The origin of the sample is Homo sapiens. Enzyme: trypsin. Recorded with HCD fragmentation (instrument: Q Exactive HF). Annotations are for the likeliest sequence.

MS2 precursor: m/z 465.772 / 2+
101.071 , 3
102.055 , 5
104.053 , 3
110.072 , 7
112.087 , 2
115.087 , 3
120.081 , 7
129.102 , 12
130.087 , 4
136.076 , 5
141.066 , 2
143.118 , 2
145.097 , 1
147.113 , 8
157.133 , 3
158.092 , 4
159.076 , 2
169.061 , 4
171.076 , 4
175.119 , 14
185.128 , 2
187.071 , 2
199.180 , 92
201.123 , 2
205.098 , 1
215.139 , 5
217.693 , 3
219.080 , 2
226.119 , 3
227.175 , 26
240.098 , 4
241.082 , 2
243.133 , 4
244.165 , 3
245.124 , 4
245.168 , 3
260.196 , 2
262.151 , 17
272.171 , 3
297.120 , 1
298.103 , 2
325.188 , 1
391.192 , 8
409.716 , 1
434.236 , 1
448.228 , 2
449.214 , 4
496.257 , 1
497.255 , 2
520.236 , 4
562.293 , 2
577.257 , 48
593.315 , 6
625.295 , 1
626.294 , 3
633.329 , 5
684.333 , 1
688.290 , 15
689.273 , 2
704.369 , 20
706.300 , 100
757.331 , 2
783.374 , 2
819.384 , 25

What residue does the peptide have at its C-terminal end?
Arginine, written R.

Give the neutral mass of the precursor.
From (m/z − 1.00728) × 2 we get 929.529 Da.

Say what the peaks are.
175.119 y1 +R | 434.236 y4 +TGT | 562.293 y5 +Q | 633.329 y6 +A | 704.369 y7 +A | 227.175 b2 +LI | 158.092 y1-NH3 | 199.180 a2 | 101.071 Q immonium | 112.087 R-NH3 immonium

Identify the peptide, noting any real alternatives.
LIAAQTGTR (near certain, 99%)
Likely also present: LLEGEESR (2+, m/z 466.74): 262.151 y2 | 391.192 y3 | 520.236 y4 | 577.257 y5 | 706.300 y6 | 819.384 y7